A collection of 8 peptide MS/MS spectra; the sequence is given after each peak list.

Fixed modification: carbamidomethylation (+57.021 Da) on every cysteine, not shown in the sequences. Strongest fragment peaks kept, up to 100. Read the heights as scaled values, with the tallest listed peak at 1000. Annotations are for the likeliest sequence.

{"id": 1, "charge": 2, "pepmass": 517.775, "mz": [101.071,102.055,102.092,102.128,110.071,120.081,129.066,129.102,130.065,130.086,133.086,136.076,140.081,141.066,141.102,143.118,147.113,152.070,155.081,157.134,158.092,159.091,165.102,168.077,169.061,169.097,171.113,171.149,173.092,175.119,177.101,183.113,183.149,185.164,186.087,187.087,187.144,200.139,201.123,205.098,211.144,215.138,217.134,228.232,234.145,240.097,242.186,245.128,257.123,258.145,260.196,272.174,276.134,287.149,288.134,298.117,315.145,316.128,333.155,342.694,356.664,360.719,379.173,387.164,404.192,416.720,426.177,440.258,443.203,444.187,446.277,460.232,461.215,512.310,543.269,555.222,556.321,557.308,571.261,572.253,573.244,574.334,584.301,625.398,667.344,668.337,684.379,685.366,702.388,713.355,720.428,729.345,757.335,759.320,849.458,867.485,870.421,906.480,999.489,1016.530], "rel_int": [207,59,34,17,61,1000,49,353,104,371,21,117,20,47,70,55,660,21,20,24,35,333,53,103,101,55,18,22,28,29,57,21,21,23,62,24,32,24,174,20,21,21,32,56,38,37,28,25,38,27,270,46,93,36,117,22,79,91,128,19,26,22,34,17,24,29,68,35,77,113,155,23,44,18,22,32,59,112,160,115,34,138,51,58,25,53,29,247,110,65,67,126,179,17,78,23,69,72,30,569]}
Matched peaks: 147.113 y1 | 260.196 y2 | 446.277 y3 | 574.334 y4 | 702.388 y5 | 849.458 y6 | 906.480 y7 | 186.087 b2 | 333.155 b3 | 461.215 b4 | 129.102 y1-H2O | 130.086 y1-NH3 | 242.186 y2-H2O | 556.321 y4-H2O | 557.308 y4-NH3 | 685.366 y5-NH3 | 416.720 y6-NH3++ | 168.077 b2-H2O | 169.061 b2-NH3 | 315.145 b3-H2O | 316.128 b3-NH3 | 443.203 b4-H2O | 444.187 b4-NH3 | 571.261 b5-H2O | 572.253 b5-NH3 | 757.335 b6-H2O | 870.421 b7-H2O | 101.071 a1 | 158.092 a2 | 177.101 int(GF-CO) | 205.098 int(GF) | 257.123 int(QQ) | 276.134 int(FQ) | 404.192 int(FQQ) | 120.081 imm(F) | 159.091 imm(W)
Peptide candidates:
1. QGFQQWLK	99%
Molecular formula: C49H71N13O12
Intensity explained: 65%
Protein: Transgelin (tagln2, Q6TGT5)
Organism: Danio rerio
Measured neutral mass: 1033.535 Da

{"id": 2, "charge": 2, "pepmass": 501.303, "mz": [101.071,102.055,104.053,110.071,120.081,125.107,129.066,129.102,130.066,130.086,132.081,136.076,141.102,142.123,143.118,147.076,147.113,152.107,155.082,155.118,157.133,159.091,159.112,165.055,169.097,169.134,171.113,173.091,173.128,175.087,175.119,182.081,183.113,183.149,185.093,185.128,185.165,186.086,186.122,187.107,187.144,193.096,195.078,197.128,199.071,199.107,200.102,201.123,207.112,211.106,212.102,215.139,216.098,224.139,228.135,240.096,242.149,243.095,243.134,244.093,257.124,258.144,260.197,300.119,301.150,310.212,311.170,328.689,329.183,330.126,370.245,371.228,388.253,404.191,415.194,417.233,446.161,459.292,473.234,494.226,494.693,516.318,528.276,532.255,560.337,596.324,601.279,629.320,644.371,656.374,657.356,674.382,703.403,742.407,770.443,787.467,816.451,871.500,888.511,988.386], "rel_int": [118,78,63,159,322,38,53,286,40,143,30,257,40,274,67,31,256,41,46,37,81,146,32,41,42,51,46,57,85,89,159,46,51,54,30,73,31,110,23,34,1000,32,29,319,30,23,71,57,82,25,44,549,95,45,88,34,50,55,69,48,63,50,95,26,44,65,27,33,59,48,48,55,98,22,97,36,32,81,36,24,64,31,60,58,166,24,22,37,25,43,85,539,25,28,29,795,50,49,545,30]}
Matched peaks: 147.113 y1 | 260.197 y2 | 388.253 y3 | 459.292 y4 | 560.337 y5 | 674.382 y6 | 787.467 y7 | 888.511 y8 | 215.139 b2 | 742.407 b7 | 129.102 y1-H2O | 130.086 y1-NH3 | 370.245 y3-H2O | 371.228 y3-NH3 | 656.374 y6-H2O | 657.356 y6-NH3 | 328.689 y6-H2O++ | 329.183 y6-NH3++ | 770.443 y7-NH3 | 197.128 b2-H2O | 310.212 b3-H2O | 187.144 a2 | 155.082 int(TA-H2O) | 173.091 int(TA) | 200.102 int(AQ) | 216.098 int(NT) | 228.135 int(LN) | 242.149 int(QI) | 301.150 int(TAQ) | 415.194 int(NTAQ) | 101.071 imm(Q)
Peptide candidates:
1. ITLNTAQIK	99%
Molecular formula: C44H80N12O14
Intensity explained: 59%
Protein: Syntaxin-12 isoform X1 (stx12, A0AC58HY10)
Organism: Danio rerio
Measured neutral mass: 1000.591 Da

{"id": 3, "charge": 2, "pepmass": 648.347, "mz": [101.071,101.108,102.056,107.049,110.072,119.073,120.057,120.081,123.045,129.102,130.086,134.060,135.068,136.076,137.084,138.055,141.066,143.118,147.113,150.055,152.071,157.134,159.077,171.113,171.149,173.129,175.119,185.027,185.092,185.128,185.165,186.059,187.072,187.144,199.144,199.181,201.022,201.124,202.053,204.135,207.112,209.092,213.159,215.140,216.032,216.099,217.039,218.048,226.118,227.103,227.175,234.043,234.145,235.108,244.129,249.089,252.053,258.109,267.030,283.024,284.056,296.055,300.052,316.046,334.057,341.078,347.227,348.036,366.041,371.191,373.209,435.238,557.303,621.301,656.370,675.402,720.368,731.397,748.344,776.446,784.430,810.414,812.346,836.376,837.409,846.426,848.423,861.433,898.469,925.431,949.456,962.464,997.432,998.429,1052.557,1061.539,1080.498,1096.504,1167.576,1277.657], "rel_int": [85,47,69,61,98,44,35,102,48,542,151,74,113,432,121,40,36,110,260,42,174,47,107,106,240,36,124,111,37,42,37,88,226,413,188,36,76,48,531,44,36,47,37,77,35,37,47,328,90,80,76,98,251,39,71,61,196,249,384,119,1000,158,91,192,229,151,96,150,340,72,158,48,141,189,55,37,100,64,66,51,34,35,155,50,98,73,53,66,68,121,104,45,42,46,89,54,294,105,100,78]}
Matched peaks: 147.113 y1 | 234.145 y2 | 347.227 y3 | 675.402 y6 | 776.446 y7 | 1052.557 y9 | 1167.576 y10 | 244.129 b2 | 836.376 b7 | 949.456 b8 | 129.102 y1-H2O | 130.086 y1-NH3 | 226.118 b2-H2O | 227.103 b2-NH3 | 101.108 a1 | 101.071 imm(Q) | 102.056 imm(E) | 120.081 imm(F)
Peptide candidates:
1. KDFETSQLLSK	90%
Molecular formula: C57H94N14O20
Intensity explained: 18%
Measured neutral mass: 1294.679 Da

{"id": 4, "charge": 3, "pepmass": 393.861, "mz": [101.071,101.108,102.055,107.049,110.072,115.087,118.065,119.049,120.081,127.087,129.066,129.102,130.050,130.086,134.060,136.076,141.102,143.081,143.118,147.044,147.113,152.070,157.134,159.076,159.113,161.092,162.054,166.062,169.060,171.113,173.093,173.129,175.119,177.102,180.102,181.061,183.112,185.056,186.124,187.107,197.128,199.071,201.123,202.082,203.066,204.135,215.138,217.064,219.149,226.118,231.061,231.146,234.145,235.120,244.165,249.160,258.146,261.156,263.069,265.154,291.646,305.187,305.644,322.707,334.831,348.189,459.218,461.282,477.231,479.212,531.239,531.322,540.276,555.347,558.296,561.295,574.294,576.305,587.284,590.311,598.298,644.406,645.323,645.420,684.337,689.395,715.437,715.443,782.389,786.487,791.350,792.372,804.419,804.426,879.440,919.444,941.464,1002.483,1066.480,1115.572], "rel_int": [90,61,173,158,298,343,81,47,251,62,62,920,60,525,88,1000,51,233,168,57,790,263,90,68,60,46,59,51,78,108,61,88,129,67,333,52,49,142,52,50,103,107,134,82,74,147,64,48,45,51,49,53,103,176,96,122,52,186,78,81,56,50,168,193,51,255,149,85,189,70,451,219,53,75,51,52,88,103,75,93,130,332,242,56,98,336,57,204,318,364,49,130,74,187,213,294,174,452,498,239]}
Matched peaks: 147.113 y1 | 234.145 y2 | 305.187 y3 | 461.282 y4 | 231.146 y4++ | 576.305 y5 | 689.395 y6 | 804.419 y7 | 919.444 y8 | 1066.480 y9 | 129.102 y1-H2O | 130.086 y1-NH3 | 558.296 y5-H2O | 1002.483 y9-CH4SO | 197.128 b2-CH4SO | 101.108 imm(K)
Peptide candidates:
1. IM(ox)DDLDRASK	99%
Molecular formula: C47H82N14O19S
Intensity explained: 28%
Protein: Alanine--tRNA ligase (aars1, Q1LVL3)
Organism: Danio rerio
Measured neutral mass: 1178.561 Da

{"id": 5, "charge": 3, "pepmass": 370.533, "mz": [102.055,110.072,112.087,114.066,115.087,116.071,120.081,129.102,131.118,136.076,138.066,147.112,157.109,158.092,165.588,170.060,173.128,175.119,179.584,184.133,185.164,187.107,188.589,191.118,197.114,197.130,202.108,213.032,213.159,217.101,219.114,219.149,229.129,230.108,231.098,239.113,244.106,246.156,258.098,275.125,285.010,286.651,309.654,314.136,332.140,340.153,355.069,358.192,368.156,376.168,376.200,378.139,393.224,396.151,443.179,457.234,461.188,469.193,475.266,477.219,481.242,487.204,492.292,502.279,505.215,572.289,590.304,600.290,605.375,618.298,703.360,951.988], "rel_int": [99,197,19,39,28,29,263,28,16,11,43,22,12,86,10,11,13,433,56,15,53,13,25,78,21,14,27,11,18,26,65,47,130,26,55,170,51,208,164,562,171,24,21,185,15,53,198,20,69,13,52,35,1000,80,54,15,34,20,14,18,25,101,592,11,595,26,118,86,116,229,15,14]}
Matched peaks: 175.119 y1 | 246.156 y2 | 393.224 y3 | 197.114 y3++ | 492.292 y4 | 605.375 y5 | 275.125 b2 | 138.066 b2++ | 376.168 b3 | 188.589 b3++ | 505.215 b4 | 618.298 b5 | 309.654 b5++ | 157.109 y1-H2O | 158.092 y1-NH3 | 229.129 y2-NH3 | 376.200 y3-NH3 | 475.266 y4-NH3 | 179.584 b3-H2O++ | 487.204 b4-H2O | 244.106 b4-H2O++ | 600.290 b5-H2O | 477.219 a4 | 590.304 a5 | 185.164 int(IV-CO) | 191.118 int(FA-CO) | 213.159 int(IV) | 219.114 int(FA) | 231.098 int(TE) | 239.113 int(HT) | 368.156 int(HTE) | 481.242 int(HTEI) | 102.055 imm(E) | 110.072 imm(H) | 112.087 imm(R-NH3) | 120.081 imm(F)
Peptide candidates:
1. HHTEIVFAR	99%
Molecular formula: C50H76N16O13
Intensity explained: 79%
Measured neutral mass: 1108.577 Da

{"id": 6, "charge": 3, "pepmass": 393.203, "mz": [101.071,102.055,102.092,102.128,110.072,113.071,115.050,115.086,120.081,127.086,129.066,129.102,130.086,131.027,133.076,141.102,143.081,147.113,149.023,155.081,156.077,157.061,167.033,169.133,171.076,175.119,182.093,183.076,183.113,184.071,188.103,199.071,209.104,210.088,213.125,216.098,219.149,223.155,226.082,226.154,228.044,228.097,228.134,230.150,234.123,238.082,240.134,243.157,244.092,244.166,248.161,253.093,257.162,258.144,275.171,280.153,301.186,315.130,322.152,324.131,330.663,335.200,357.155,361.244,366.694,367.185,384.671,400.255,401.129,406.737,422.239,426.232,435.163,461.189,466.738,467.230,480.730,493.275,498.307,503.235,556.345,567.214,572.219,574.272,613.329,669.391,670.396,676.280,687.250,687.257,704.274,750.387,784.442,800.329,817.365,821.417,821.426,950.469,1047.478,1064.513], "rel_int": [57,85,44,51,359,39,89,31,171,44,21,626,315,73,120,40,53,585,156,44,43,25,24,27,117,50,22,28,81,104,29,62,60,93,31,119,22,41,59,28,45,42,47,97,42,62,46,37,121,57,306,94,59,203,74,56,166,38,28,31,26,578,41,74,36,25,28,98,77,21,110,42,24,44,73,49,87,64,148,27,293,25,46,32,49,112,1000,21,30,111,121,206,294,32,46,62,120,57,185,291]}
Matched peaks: 147.113 y1 | 248.161 y2 | 361.244 y3 | 498.307 y4 | 613.329 y5 | 750.387 y6 | 821.426 y7 | 950.469 y8 | 1064.513 y9 | 228.134 b2 | 817.365 b7 | 129.102 y1-H2O | 130.086 y1-NH3 | 230.150 y2-H2O | 366.694 y6-H2O++ | 367.185 y6-NH3++ | 466.738 y8-H2O++ | 1047.478 y9-NH3 | 800.329 b7-NH3 | 315.130 int(NEA) | 324.131 int(AHD) | 461.189 int(AHDH) | 503.235 int(HDHI) | 102.055 imm(E) | 110.072 imm(H)
Peptide candidates:
1. INEAHDHITK	99%
Molecular formula: C50H80N16O17
Intensity explained: 37%
Protein: Gamma-soluble NSF attachment protein (napgb, Q6DGJ7)
Organism: Danio rerio
Measured neutral mass: 1176.587 Da

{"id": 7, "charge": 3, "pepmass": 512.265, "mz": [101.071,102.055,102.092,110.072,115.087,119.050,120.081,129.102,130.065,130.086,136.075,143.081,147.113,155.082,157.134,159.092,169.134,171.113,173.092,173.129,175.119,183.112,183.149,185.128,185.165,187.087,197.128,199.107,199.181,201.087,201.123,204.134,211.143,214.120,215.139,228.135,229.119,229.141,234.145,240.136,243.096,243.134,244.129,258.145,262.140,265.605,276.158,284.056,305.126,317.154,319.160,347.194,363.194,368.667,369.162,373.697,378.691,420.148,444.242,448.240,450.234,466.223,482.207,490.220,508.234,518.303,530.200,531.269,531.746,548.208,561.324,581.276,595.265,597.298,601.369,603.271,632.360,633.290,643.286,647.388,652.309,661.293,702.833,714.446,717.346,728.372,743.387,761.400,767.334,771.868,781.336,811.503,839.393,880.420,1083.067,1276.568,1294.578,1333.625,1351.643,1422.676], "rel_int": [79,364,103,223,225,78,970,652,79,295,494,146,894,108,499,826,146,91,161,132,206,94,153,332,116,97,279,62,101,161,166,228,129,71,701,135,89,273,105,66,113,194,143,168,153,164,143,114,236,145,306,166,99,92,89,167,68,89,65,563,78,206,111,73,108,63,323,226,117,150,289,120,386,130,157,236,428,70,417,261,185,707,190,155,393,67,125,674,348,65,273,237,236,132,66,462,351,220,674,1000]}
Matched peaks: 147.113 y1 | 276.158 y2 | 347.194 y3 | 448.240 y4 | 561.324 y5 | 632.360 y6 | 761.400 y7 | 548.208 b4 | 661.293 b5 | 129.102 y1-H2O | 130.086 y1-NH3 | 258.145 y2-H2O | 743.387 y7-H2O | 530.200 b4-H2O | 265.605 b4-H2O++ | 597.298 b5-CH4SO | 643.286 b5-H2O | 378.691 b6-H2O++ | 102.055 a1
Peptide candidates:
1. EM(ox)RDLIEALTAEK	99%
Molecular formula: C64H111N17O24S
Intensity explained: 28%
Protein: Vimentin isoform X1 (LOC572200, A0AC58I9Y7)
Organism: Danio rerio
Measured neutral mass: 1533.773 Da

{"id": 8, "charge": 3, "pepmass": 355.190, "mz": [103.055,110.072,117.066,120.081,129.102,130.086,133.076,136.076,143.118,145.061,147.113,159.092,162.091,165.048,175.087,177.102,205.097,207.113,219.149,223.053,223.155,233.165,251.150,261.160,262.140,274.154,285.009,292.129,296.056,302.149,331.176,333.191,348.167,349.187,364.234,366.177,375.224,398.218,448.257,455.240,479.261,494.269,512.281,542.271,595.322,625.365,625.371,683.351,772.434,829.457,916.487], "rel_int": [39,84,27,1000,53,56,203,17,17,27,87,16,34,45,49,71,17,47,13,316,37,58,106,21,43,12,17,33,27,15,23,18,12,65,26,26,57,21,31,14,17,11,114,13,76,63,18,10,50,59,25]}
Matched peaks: 147.113 y1 | 262.140 y2 | 375.224 y3 | 512.281 y4 | 625.365 y5 | 772.434 y6 | 829.457 y7 | 916.487 y8 | 292.129 b3 | 129.102 y1-H2O | 130.086 y1-NH3 | 494.269 y4-H2O | 207.113 a2 | 349.187 prec-H2O+++ | 117.066 int(SG-CO) | 145.061 int(SG) | 177.102 int(GF-CO) | 205.097 int(GF) | 223.155 int(LH-CO) | 233.165 int(FL-CO) | 251.150 int(LH) | 261.160 int(FL) | 364.234 int(LHL) | 366.177 int(HLD) | 398.218 int(FLH) | 455.240 int(GFLH) | 479.261 int(LHLD) | 110.072 imm(H) | 120.081 imm(F)
Peptide candidates:
1. FSGFLHLDK	99%
Molecular formula: C51H74N12O13
Intensity explained: 69%
Protein: Agrin (agrn, A0A8M9PKT2)
Organism: Danio rerio
Measured neutral mass: 1062.548 Da

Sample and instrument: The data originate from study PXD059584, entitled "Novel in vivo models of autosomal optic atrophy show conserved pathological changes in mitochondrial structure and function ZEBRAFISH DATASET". Sample species: Danio rerio. Cleaved with trypsin. Acquisition instrument: Q Exactive. Peaks come from MaxQuant's processed lists, in which most multiply charged fragments are given as 1+.